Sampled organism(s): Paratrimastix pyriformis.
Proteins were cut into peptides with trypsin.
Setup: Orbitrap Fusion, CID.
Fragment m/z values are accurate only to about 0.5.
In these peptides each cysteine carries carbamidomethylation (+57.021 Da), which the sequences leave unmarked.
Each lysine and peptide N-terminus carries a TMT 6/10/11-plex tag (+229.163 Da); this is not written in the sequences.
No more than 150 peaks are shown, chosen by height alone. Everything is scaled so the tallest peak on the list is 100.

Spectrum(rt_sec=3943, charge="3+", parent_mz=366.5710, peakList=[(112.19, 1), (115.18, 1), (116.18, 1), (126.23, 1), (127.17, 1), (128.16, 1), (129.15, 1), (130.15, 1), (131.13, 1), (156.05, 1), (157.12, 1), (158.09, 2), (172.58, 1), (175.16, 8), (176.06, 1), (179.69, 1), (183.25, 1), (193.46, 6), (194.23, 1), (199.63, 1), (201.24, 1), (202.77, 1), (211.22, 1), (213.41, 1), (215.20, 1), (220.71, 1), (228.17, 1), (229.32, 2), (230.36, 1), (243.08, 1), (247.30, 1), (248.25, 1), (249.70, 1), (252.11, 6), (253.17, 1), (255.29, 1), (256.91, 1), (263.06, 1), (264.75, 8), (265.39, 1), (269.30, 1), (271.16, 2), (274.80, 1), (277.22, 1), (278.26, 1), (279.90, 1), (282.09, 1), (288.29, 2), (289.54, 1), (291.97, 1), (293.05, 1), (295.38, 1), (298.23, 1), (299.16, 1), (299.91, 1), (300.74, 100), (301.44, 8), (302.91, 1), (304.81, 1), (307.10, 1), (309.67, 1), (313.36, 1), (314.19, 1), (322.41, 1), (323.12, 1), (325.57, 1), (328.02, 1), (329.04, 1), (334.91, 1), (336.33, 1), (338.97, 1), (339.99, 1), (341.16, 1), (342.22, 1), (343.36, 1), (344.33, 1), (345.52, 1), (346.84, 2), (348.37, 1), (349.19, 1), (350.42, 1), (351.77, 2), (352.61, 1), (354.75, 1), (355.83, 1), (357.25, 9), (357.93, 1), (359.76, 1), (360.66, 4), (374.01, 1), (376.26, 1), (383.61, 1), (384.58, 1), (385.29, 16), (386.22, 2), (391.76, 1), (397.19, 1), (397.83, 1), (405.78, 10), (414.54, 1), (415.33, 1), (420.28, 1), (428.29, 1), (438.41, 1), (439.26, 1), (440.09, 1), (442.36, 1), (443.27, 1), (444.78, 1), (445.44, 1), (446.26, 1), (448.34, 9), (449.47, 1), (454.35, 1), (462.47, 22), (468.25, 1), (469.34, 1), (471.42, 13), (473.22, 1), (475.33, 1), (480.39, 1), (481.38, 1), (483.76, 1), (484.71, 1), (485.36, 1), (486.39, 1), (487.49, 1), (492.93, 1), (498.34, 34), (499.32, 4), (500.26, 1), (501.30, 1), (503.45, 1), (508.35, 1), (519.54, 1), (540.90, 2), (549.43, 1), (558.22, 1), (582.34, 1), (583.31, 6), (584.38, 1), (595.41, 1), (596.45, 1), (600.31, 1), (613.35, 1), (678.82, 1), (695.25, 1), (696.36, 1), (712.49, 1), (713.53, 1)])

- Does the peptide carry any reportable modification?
  No, none to report.

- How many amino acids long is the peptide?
  Peptide length = 7 residues.

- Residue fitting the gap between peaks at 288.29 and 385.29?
  The distance between the peaks is 97.00, which fits the residue mass of proline (P), 97.05.

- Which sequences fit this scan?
  RVDLPLR (near certain, 99%)

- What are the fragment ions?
  158.09 y1-NH3, 175.16 y1, 271.16 y2-NH3, 288.29 y2, 300.74 b3++, 360.66 p-H2O+++, 385.29 y3, 405.78 b5++, 462.47 b6++, 498.34 y4, 499.32 y4 13C, 583.31 b3-NH3, 584.38 b3-NH3 13C